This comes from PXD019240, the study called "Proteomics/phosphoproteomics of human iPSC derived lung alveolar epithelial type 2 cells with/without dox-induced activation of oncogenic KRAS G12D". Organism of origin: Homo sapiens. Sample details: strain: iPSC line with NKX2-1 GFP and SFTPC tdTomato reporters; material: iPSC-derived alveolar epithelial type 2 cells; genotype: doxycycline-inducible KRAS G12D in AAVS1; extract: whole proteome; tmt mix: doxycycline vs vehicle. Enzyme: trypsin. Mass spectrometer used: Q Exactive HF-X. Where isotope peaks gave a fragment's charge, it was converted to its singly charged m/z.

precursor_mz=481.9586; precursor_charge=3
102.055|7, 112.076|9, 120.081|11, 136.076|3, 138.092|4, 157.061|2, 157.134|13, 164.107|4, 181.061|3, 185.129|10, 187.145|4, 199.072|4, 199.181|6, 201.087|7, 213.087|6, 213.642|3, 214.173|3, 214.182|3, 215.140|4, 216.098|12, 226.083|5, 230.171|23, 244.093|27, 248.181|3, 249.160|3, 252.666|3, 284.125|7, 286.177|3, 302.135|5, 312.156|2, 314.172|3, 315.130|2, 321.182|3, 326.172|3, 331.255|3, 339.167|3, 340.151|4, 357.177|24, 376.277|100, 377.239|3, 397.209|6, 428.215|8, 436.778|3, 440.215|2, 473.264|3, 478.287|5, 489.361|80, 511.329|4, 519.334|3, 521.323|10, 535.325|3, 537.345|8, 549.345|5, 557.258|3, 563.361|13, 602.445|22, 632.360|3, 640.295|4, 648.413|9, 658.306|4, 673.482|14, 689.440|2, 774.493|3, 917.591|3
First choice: NELAETLALLK[TMT6plex]
P(correct): 0.99
Chemical formula: C62[13C]4H115N14[15N]O20 | Intensity explained: 70% | Backbone bonds with an ion: 9 of 10 | Protein: Remodeling and spacing factor 1 (RSF1, Q96T23) | Residues whose order the peaks leave open: N1-E2
Assigned peaks: y1 = 376.277, y2 = 489.361, y3 = 602.445, y4 = 673.482, b2 = 244.093, b3 = 357.177, b4 = 428.215, b5 = 557.258, b6 = 658.306, b2-H2O = 226.083, b3-H2O = 339.167, b3-NH3 = 340.151, b6-H2O = 640.295, a2 = 216.098, LA-CO internal = 157.134, LA internal = 185.129, TL-CO internal = 187.145, AE internal = 201.087, TL internal = 215.140, AET-H2O internal = 284.125, TLA internal = 286.177, AET internal = 302.135, ELA internal = 314.172, imm. E = 102.055, whole tag = 230.171